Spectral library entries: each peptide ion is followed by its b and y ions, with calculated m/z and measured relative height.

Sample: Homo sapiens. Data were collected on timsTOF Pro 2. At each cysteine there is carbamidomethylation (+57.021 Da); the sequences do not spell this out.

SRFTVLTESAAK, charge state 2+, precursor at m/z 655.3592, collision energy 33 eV
591.325|474 = b(5)
704.409|533 = b(6)
719.393|296 = y(7)
805.457|999 = b(7)
934.499|330 = b(8)
1021.531|237 = b(9)
1066.578|288 = y(10)
1092.568|229 = b(10)
1163.605|220 = b(11)

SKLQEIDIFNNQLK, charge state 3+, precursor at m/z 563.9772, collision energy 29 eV
229.142|440 = b(4)++
260.197|269 = y(2)
329.218|164 = b(3)
382.208|44 = y(6)++
407.719|291 = b(7)++
438.751|425 = y(7)++
457.277|214 = b(4)
502.298|174 = y(4)
586.320|843 = b(5)
616.341|527 = y(5)
617.327|178 = y(10)++
651.838|301 = b(11)++
699.404|233 = b(6)
715.867|145 = b(12)++
763.410|592 = y(6)
801.946|127 = y(13)++
814.430|999 = b(7)
876.494|243 = y(7)
927.515|254 = b(8)
991.521|40 = y(8)
1074.583|127 = b(9)

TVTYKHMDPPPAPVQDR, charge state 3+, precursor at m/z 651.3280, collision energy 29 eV
302.171|376 = b(3)
440.238|761 = y(8)++
488.731|772 = b(8)++
488.764|732 = y(9)++
537.258|495 = b(9)++
546.278|959 = y(10)++
614.326|445 = y(5)
669.829|653 = b(12)++
718.356|435 = b(13)++
744.375|999 = y(13)++
782.416|455 = y(7)
876.430|504 = y(15)++
879.468|317 = y(8)
976.456|633 = b(8)
976.521|129 = y(9)
1073.508|485 = b(9)

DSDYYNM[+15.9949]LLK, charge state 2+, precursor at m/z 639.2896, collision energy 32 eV
318.093|999 = b(3)
373.281|389 = y(3)
481.157|286 = b(4)
520.316|427 = y(4)
634.359|54 = y(5)
644.220|275 = b(5)
797.423|897 = y(6)
960.486|799 = y(7)
1018.382|59 = b(8)
1075.513|248 = y(8)
1131.466|238 = b(9)
1162.545|275 = y(9)

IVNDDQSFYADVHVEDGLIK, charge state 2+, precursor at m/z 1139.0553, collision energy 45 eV
557.257|999 = b(5)
773.440|904 = y(7)
910.499|432 = y(8)
919.416|729 = b(8)
1153.516|864 = b(10)
1195.632|486 = y(11)

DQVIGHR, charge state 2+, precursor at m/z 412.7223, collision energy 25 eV
244.093|721 = b(2)
343.161|634 = b(3)
369.199|903 = y(3)
456.245|417 = b(4)
482.283|799 = y(4)
581.352|999 = y(5)

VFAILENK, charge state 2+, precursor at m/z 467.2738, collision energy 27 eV
247.144|67 = b(2)
261.156|133 = y(2)
318.181|70 = b(3)
390.198|106 = y(3)
431.265|10 = b(4)
503.282|335 = y(4)
544.349|21 = b(5)
616.366|368 = y(5)
687.404|999 = y(6)
787.435|44 = b(7)
834.472|255 = y(7)

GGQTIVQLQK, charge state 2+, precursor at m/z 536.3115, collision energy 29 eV
243.109|71 = b(3)
275.171|87 = y(2)
344.156|74 = b(4)
388.255|140 = y(3)
457.241|80 = b(5)
516.314|210 = y(4)
556.309|47 = b(6)
615.382|999 = y(5)
684.367|42 = b(7)
728.466|370 = y(6)
797.452|67 = b(8)
829.514|519 = y(7)
925.510|50 = b(9)
957.573|34 = y(8)